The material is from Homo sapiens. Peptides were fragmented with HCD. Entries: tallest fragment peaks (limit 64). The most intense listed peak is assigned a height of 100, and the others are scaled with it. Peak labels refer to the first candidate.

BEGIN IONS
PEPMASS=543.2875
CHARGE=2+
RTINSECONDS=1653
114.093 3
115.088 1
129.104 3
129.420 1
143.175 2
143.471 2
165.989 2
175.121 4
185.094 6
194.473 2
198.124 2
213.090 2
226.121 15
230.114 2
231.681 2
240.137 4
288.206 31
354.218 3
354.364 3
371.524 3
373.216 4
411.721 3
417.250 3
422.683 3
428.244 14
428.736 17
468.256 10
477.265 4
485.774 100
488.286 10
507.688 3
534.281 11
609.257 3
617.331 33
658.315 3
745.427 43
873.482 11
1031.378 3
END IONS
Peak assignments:
- 175.121: y1 +R
- 288.206: y2 +L
- 417.250: y3 +E
- 488.286: y4 +A
- 617.331: y5 +E
- 745.427: y6 +K
- 373.216: y6²⁺
- 873.482: y7 +Q
- 485.774: y8²⁺ +P
- 213.090: b2 +DP
- 428.244: y7-H2O²⁺
- 428.736: y7-NH3²⁺
- 477.265: y8-NH3²⁺
- 226.121: b4-H2O²⁺
- 185.094: a2
- 534.281: precursor-H2O²⁺
- 354.218: internal PQK
Suggested sequence: DPQKEAELR (confident, 99%)
Formula: C45H76N14O17; Monoisotopic mass: 1084.5513 Da; Error: +8.4 ppm; Matched intensity: 84%; Bond coverage: 8 of 8; Protein: Calponin-2 (CNN2, Q99439); Organism: Homo sapiens